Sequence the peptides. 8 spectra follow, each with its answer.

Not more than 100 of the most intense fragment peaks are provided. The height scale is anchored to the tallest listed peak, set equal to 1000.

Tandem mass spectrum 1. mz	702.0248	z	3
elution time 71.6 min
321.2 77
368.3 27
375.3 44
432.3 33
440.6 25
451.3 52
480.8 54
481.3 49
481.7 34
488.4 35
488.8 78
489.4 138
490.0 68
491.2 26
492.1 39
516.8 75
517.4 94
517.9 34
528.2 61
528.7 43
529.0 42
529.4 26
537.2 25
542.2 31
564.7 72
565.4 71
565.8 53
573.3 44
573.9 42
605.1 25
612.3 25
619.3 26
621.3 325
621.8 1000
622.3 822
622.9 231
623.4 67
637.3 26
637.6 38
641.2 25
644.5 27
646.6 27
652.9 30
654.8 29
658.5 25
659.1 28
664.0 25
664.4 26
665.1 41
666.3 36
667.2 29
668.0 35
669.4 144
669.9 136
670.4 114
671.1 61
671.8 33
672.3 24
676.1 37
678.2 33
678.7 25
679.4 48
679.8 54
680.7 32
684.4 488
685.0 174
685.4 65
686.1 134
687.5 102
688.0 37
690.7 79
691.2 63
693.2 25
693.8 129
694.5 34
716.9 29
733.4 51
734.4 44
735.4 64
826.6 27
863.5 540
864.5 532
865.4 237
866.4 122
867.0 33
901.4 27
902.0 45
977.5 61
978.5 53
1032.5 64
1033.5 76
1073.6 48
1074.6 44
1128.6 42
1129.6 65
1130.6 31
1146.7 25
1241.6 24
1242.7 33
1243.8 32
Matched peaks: 375.3 is y3; 451.3 is a2; 621.3 is y11^2; 669.4 is p-H3PO4^3; 863.5 is b6; 1128.6 is b9; 1241.6 is y11
Candidate: [+304.2071]-SSTGPEPPAPT[+79.9663]PLLAER - fairly confident
Precursor error: -2.3 ppm
Share of listed intensity explained: 13%
Cleavages seen: 3 of 16
Source protein: Serine/arginine repetitive matrix protein 2 (SRRM2, Q9UQ35)
Order not fixed by the main ion series: S1-E6, P7-A9, P10-L14, A15-R17

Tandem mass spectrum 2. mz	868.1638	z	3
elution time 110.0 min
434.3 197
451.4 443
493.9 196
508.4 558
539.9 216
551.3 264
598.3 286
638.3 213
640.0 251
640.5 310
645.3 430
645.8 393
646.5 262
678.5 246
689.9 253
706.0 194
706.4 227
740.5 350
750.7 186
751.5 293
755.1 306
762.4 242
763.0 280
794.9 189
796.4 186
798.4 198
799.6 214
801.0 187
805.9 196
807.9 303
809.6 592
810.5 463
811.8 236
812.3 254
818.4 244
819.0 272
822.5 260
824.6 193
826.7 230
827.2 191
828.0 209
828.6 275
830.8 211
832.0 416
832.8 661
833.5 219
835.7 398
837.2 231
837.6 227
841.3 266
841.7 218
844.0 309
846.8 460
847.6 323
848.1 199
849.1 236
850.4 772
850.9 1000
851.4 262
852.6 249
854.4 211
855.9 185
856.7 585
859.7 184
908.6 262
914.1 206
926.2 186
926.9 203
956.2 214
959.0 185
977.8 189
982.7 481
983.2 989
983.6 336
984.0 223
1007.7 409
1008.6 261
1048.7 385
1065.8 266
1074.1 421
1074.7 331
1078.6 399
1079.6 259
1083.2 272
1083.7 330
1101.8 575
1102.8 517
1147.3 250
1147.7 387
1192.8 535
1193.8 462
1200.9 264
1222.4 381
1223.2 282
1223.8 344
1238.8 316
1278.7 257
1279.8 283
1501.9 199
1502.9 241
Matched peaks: 434.3 is b1; 451.4 is y1; 508.4 is y2; 645.8 is b9^2; 706.0 is y10^2; 751.5 is b11^2; 763.0 is y11^2; 809.6 is b4; 848.1 is y13^2; 908.6 is b5; 914.1 is b14-H2O^2; 1007.7 is b6; 1008.6 is b6 13C; 1078.6 is b7; 1079.6 is b7 13C; 1101.8 is y7; 1192.8 is b8; 1193.8 is b8 13C; 1200.9 is y8; 1501.9 is b11
Candidate: [+304.2071]-ELFDVVANPLVN[+0.9840]DLIHGK[+304.2071] - fairly confident
Precursor error: +1.2 ppm
Share of listed intensity explained: 22%
Cleavages seen: 11 of 17
Source protein: Kinesin-like protein KIF23 (KIF23, Q02241)
Order not fixed by the main ion series: L2-D4, N12-H16

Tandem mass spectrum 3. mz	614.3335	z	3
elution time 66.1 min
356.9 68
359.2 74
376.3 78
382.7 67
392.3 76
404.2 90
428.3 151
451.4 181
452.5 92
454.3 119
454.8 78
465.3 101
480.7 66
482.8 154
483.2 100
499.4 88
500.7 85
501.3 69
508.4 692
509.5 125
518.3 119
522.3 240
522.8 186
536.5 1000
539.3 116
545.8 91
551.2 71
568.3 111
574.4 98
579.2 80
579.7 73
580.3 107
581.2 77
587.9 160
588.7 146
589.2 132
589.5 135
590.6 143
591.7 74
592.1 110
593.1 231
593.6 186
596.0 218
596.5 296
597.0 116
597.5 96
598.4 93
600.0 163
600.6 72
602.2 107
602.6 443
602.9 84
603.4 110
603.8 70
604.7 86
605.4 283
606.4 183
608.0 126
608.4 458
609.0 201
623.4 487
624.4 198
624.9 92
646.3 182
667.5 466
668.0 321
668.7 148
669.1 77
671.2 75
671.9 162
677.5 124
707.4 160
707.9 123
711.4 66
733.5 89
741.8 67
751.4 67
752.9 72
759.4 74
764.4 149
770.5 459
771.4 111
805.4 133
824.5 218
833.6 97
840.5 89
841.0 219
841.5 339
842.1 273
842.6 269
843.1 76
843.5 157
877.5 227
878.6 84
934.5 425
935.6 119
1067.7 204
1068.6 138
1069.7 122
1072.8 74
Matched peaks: 451.4 is y1; 454.3 is y5^2; 465.3 is b1; 482.8 is y6^2; 508.4 is y2; 509.5 is y2 13C; 536.5 is b7^2; 539.3 is y7^2; 589.2 is y8^2; 605.4 is y3-H2O; 608.4 is p-H2O^3; 623.4 is y3; 667.5 is b9^2; 764.4 is b4; 770.5 is y4; 771.4 is y4 13C; 877.5 is b5; 878.6 is b5 13C; 934.5 is b6; 935.6 is b6 13C
Candidate: [+304.2071]-C[+57.0215]EAVIGHFN[+0.9840]GK[+304.2071] - confident
Precursor error: -0.6 ppm
Share of listed intensity explained: 36%
Cleavages seen: 9 of 10
Source protein: RNA-binding motif, single-stranded-interacting protein 1 (RBMS1, P29558)
Order not fixed by the main ion series: E2-A3

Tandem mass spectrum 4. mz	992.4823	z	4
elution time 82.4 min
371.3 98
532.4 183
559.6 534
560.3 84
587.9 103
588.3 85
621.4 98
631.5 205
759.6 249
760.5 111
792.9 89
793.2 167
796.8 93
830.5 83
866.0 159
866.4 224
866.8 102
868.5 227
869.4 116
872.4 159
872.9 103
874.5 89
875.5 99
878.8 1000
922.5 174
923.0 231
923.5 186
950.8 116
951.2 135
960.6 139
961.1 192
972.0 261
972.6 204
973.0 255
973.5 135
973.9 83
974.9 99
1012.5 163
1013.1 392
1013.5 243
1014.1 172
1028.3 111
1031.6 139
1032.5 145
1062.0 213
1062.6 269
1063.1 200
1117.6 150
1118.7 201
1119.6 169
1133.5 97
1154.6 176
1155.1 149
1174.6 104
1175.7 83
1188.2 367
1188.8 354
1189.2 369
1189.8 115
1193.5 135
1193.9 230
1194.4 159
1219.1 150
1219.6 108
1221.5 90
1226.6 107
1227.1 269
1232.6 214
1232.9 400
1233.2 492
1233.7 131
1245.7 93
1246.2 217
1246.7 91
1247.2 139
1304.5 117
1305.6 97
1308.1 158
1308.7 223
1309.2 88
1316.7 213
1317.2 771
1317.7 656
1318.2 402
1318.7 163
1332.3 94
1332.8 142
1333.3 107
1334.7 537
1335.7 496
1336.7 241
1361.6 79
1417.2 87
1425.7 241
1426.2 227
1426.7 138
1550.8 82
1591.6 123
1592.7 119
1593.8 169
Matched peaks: 371.3 is y3; 532.4 is b2; 559.6 is b7^2; 621.4 is y5; 631.5 is b3; 759.6 is b4; 760.5 is b4 13C; 868.5 is y7; 869.4 is y7 13C; 874.5 is b5; 972.0 is b15^2; 1013.5 is y8-H2O; 1031.6 is y8; 1117.6 is b7; 1174.6 is b8; 1175.7 is b8 13C; 1188.2 is b16^2 or y29^3; 1189.2 is y10; 1245.7 is b17^2; 1304.5 is y11; 1305.6 is y11 13C; 1317.7 is b9-NH3; 1334.7 is b9; 1335.7 is b9 13C; 1361.6 is y12; 1417.2 is b21^2
Candidate: [+304.2071]-VQVQDNEGC[+57.0215]PVEALVK[+304.2071]DNGN[+0.9840]GTYSC[+57.0215]SYVPR at M+2 - fairly confident or [+304.2071]-VQVQDNEGC[+57.0215]PVEALVK[+304.2071]DN[+0.9840]GNGTYSC[+57.0215]SYVPR at M+2 - doubtful
Share of listed intensity explained: 29%
Cleavages seen: 17 of 29
Source protein: Filamin-A (FLNA, P21333)
Order not fixed by the main ion series: V1-Q2, N6-E7, P10-V15, K16-D17, S24-C25, S26-Y27, V28-R30

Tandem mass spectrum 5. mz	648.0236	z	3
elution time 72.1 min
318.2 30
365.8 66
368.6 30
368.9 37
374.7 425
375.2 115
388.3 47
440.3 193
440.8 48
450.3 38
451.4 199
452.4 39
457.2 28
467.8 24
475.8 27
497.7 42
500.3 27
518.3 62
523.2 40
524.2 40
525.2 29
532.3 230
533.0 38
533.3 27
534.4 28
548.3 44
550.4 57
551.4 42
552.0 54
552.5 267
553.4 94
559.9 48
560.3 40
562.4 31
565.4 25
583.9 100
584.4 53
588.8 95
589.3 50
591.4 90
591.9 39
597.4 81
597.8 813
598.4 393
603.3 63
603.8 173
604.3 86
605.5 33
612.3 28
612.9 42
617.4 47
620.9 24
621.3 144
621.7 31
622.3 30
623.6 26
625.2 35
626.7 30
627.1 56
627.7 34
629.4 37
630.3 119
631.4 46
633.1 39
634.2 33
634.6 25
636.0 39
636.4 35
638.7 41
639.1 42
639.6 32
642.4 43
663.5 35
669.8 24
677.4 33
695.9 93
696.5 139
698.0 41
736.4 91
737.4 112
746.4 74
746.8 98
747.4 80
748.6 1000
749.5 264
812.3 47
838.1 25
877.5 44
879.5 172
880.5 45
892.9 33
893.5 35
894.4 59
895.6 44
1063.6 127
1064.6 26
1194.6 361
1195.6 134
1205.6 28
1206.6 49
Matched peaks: 374.7 is b4^2 or y4^2; 440.3 is y5^2; 451.4 is y1; 452.4 is y1 13C; 532.3 is b6^2; 534.4 is y2-H2O; 552.5 is y2; 553.4 is y2 13C; 588.8 is b7-H2O^2 or y7-H2O^2; 597.8 is y7^2 or b7^2; 695.9 is b9^2; 737.4 is b10-H2O^2; 746.8 is b10^2; 748.6 is y4; 749.5 is y4 13C; 877.5 is b5; 879.5 is y5; 880.5 is y5 13C; 1063.6 is b6; 1064.6 is b6 13C; 1194.6 is b7 or y7
Candidate: AEDK[+304.2071]EWMPVTK[+304.2071] - fairly confident
Precursor error: -1.9 ppm
Share of listed intensity explained: 52%
Cleavages seen: 5 of 10
Source protein: Small ribosomal subunit protein uS5 (RPS2, P15880)
Order not fixed by the main ion series: A1-E5, P8-V9

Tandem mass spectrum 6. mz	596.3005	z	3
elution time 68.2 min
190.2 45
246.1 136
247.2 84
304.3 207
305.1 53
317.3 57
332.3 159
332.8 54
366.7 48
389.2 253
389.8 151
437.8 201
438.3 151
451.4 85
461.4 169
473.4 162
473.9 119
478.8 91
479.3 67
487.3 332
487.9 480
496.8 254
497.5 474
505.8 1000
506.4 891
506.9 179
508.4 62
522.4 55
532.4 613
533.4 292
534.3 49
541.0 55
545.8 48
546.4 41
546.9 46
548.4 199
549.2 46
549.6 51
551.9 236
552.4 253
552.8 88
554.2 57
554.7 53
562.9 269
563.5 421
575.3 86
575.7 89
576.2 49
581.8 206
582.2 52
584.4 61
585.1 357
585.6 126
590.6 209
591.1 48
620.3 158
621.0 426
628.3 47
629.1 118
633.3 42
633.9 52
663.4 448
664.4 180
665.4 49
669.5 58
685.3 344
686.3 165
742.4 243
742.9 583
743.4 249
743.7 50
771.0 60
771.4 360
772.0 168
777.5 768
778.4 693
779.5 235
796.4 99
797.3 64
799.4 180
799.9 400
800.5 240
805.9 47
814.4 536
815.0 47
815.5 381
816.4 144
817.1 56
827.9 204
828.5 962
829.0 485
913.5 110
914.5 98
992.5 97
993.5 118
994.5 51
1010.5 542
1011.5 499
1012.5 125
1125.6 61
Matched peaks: 190.2 is y2; 304.3 is y4; 461.4 is b2; 487.3 is b7^2; 505.8 is y10^2; 532.4 is b3; 533.4 is b3 13C; 548.4 is y6; 549.2 is y6 13C; 551.9 is b8^2; 562.9 is y11^2; 590.6 is p-H2O^3; 620.3 is b9^2; 628.3 is y12^2; 663.4 is b4; 664.4 is b4 13C; 685.3 is y7; 686.3 is y7 13C; 742.4 is b11^2; 771.0 is b12^2; 777.5 is b5; 796.4 is y8-H2O; 799.9 is b13^2; 814.4 is y8; 827.9 is b14^2; 913.5 is y9; 992.5 is y10-H2O; 993.5 is y10-NH3; 994.5 is y10-NH3 13C; 1010.5 is y10
Candidate: [+304.2071]-GVAMNPVEHPFGGGN - confident
Precursor error: +0.2 ppm
Share of listed intensity explained: 39%
Cleavages seen: 12 of 14
Source protein: Large ribosomal subunit protein uL2 (RPL8, P62917)
Termini: one end was not made by the enzyme
Order not fixed by the main ion series: G1-V2, P10-F11

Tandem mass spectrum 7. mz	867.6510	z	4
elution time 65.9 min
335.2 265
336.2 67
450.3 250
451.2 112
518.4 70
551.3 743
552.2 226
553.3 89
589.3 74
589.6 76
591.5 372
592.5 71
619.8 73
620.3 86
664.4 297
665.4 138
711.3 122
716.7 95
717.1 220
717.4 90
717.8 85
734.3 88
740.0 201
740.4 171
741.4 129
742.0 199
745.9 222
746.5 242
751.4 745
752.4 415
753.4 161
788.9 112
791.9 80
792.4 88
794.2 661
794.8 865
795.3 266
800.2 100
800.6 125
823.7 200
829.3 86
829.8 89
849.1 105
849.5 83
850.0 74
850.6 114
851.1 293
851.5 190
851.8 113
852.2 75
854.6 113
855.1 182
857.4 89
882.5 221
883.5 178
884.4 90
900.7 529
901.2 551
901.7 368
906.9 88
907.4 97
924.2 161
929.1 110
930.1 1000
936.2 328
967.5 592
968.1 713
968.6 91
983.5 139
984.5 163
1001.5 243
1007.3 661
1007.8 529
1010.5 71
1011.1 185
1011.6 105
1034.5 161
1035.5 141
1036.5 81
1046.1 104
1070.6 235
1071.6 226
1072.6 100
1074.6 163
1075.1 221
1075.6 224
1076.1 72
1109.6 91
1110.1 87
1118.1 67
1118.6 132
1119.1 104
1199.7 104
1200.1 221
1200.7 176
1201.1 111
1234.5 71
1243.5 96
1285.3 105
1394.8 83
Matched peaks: 335.2 is y2; 450.3 is y3; 518.4 is b2; 551.3 is y4; 552.2 is y4 13C; 589.3 is b3; 591.5 is b5^2; 664.4 is y5; 665.4 is y5 13C; 751.4 is y6; 752.4 is y6 13C; 791.9 is b9^2; 849.1 is b10^2; 882.5 is y7; 929.1 is b11^2; 983.5 is y8; 1010.5 is b12^2; 1070.6 is y9; 1074.6 is b13^2; 1118.1 is b14^2; 1199.7 is b15^2
Candidate: [+304.2071]-NVAC[+57.0215]K[+304.2071]N[+0.9840]GQTNC[+57.0215]YQSYSTMSITDC[+57.0215]R - fairly confident
Precursor error: -3.5 ppm
Share of listed intensity explained: 24%
Cleavages seen: 17 of 23
Source protein: Ribonuclease pancreatic (RNASE1, P61823)
Order not fixed by the main ion series: N1-V2, C4-K5, N6-T9, C23-R24

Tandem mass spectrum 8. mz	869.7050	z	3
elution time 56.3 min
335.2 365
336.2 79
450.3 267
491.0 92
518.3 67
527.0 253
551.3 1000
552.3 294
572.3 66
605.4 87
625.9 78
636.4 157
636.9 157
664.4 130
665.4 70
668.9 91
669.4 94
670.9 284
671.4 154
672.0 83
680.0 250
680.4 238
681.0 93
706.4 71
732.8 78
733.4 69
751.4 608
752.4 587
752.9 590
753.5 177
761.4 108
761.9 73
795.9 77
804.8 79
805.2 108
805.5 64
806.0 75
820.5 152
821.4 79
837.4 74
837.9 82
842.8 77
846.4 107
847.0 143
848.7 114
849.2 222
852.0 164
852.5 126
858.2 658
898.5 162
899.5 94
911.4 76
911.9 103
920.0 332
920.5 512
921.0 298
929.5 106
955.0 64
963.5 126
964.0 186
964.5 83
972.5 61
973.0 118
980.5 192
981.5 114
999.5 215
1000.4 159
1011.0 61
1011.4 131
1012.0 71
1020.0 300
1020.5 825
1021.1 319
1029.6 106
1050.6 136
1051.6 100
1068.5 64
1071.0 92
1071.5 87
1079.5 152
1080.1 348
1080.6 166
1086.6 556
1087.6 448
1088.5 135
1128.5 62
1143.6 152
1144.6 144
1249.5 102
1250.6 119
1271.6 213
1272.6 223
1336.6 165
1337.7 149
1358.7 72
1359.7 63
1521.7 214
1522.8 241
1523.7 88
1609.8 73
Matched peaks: 335.2 is y2; 450.3 is y3; 551.3 is y4; 552.3 is y4 13C; 572.3 is b7^2; 605.4 is b3; 664.4 is y5; 665.4 is y5 13C; 668.9 is y11^2; 670.9 is b9-H2O^2; 680.0 is b9^2; 706.4 is b4; 732.8 is y12^2; 751.4 is y6; 761.4 is b10^2; 795.9 is b11-H2O^2; 805.2 is b11^2; 820.5 is b5; 821.4 is b5 13C; 846.4 is b12-H2O^2; 898.5 is y7; 899.5 is y7 13C; 920.0 is b13-H2O^2; 963.5 is b6-NH3 or b14-H2O^2; 972.5 is b14^2; 980.5 is b6; 999.5 is y8; 1000.4 is y8 13C; 1020.0 is b15-H2O^2; 1068.5 is y9-H2O; 1079.5 is b16^2; 1086.6 is y9; 1087.6 is y9 13C; 1143.6 is b7; 1249.5 is y10; 1271.6 is b8; 1336.6 is y11; 1337.7 is y11 13C; 1358.7 is b9; 1359.7 is b9 13C; 1521.7 is b10; 1522.8 is b10 13C; 1609.8 is y13-H2O
Candidate: [+304.2071]-N[+0.9840]GQTNC[+57.0215]YQSYSTM[+15.9949]SITDC[+57.0215]R - fairly confident
Precursor error: -2.9 ppm
Share of listed intensity explained: 47%
Cleavages seen: 15 of 18
Source protein: Ribonuclease pancreatic (RNASE1, P61823)
Order not fixed by the main ion series: N1-Q3, C18-R19

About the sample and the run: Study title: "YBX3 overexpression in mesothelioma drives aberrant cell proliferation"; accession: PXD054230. Source organism: Homo sapiens. The study examines changes in RNA-binding proteins in malignant pleural mesothelioma using orthogonal organic phase separation (OOPS). Interfaces (RNA-bound proteins) and inputs (total proteome) of three patient-derived mesothelioma cell lines and healthy primary control cells grown under standard conditions were TMT-multiplexed and analysed, with each deposited result covering all cell lines. OOPS (AGPC phase partition) interfaces and inputs solubilised in RapiGest, reduced, alkylated, trypsin digested, TMTpro labelled, high-pH reverse-phase fractionated; nano-LC C18 on Orbitrap Eclipse, DDA with TMT MS2/MS3. Sample conditions: material: cultured cells; extract: OOPS interface (RNA-bound proteins); mixed conditions: mesothelioma patient-derived cell lines 7T, 8T, 13T and healthy primary control cells. The enzyme used for digestion was trypsin. Fragmented using CID. Fragment masses are of low resolution, good to about 0.5 m/z.